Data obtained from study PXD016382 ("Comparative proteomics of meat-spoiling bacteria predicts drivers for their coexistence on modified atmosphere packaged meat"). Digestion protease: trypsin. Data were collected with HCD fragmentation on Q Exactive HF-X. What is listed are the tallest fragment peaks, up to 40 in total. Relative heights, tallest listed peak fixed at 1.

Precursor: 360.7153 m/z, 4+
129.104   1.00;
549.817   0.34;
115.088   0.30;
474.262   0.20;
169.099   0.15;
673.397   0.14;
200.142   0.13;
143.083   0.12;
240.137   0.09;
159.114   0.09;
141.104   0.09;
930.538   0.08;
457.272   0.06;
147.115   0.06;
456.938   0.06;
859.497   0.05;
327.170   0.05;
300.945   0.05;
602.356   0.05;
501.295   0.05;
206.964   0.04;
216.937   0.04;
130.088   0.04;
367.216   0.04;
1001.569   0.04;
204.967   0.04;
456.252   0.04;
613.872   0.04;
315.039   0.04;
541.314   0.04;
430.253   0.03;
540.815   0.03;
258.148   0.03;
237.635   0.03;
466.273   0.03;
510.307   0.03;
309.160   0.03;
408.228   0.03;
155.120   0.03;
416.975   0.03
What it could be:
1) AAAKPAASVAKPTEK, 99%
Modified residues: none
Monoisotopic mass: 1438.8144 Da
Error: +12.3 ppm
Matched intensity: 87%
Protein: Small ribosomal subunit protein bS16 (rpsP, A0A9Q3XUV9)
Species: Leuconostoc gasicomitatum
Neutral mass: 1438.832 Da
Fragment assignments:
ion	m/z
y(1)	147.115
y(4)	474.262
y(4)^2	237.635
y(5)	602.356
y(6)	673.397
y(8)	859.497
y(8)^2	430.253
y(9)	930.538
y(10)	1001.569
y(10)^2	501.295
y(11)^2	549.817
y(12)^2	613.872
y(14)^3	456.938
b(2)	143.083
b(6)	510.307
y(1)-H2O	129.104
y(1)-NH3	130.088
y(2)-H2O	258.148
y(4)-H2O	456.252
y(11)-H2O^2	540.815
a(2)	115.088
internal PA-CO	141.104
internal PA	169.099
internal AK	200.142
internal PAA	240.137
internal PAAS	327.170
y(14)^3 isotope	457.272
y(11)-H2O^2 isotope	541.314